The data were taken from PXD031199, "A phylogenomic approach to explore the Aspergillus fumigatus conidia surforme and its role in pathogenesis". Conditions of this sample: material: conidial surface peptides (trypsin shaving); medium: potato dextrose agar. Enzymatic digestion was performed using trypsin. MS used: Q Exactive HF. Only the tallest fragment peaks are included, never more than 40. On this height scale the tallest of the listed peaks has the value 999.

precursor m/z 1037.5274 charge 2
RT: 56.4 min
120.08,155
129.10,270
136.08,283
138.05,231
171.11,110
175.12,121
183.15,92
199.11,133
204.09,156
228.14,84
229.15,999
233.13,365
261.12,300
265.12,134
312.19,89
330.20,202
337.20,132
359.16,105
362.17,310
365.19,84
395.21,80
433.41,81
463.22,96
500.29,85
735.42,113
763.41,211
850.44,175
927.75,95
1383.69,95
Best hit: GIGHPTTVSPSSYVTPYTPL
Assignment confidence: 0.90
PTMs: none
Theoretical neutral mass: 2073.0419 Da
Precursor mass error: -0.8 ppm
Intensity explained: 73%
Cleavages seen: 8 of 19
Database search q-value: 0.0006
Residues the ladder does not order: G1-I2, P5-V8, P10-V14, T15-Y17, P19-L20
Matched peaks: imm. Y = 136.08 | b2 = 171.11 | int. PT = 199.11 | b3 = 228.14 | y2 = 229.15 | int. PY-CO = 233.13 | int. PY = 261.12 | int. YT = 265.12 | y3-H2O = 312.19 | y3 = 330.20 | a4 = 337.20 | int. SPSS = 359.16 | int. TPY = 362.17 | b4 = 365.19 | int. TPYT = 463.22 | b8 = 763.41 | b9 = 850.44 | b14 = 1383.69